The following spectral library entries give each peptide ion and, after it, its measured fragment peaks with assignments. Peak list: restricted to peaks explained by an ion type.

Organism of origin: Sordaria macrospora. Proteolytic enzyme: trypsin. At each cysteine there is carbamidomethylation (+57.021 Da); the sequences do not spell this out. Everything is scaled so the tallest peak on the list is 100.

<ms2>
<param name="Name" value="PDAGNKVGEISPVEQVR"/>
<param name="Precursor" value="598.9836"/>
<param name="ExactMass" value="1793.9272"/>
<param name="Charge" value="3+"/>
<mass>175.12 185.09 187.07 213.09 284.12 402.25 531.29 583.28 630.36 664.34 727.41 814.44 868.42 927.52 953.51 981.49 1068.53 1113.59 1212.65</mass>
<relInt>5 13 4 19 5 7 23 7 20 4 100 55 12 16 5 5 4 38 7</relInt>
<ann>"y1" "a2" "int DA" "b2" "b3" "y3" "y4" "b6" "y5" "b7-H2O" "y6" "y7" "b9" "y8" "a10" "b10" "b11" "y10" "y11"</ann>
</ms2>
Match probability: 99%

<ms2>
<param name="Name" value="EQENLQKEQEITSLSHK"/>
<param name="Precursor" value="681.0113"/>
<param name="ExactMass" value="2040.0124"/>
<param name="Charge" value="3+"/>
<mass>225.10 240.10 241.08 244.09 258.11 266.16 284.17 356.19 369.14 371.20 386.20 483.18 484.28 515.24 571.32 596.27 672.37 705.87 785.45 914.49 981.46 1025.52 1042.54 1153.58 1171.58 1299.68 1765.88</mass>
<relInt>9 56 11 10 17 5 15 5 11 20 7 16 13 8 21 35 100 10 36 32 16 10 17 7 10 29 10</relInt>
<ann>"int SH" "b2-H2O" "b2-NH3" "int EN" "b2" "y2-H2O" "y2" "int NLQ" "b3-H2O" "y3" "int QKE" "b4-H2O" "y4" "int KEQE" "y5" "b5-H2O" "y6" "y12-NH3++" "y7" "y8" "b8-H2O" "y9-NH3" "y9" "y10-H2O" "y10" "y11" "y15-H2O"</ann>
</ms2>
Match probability: 99%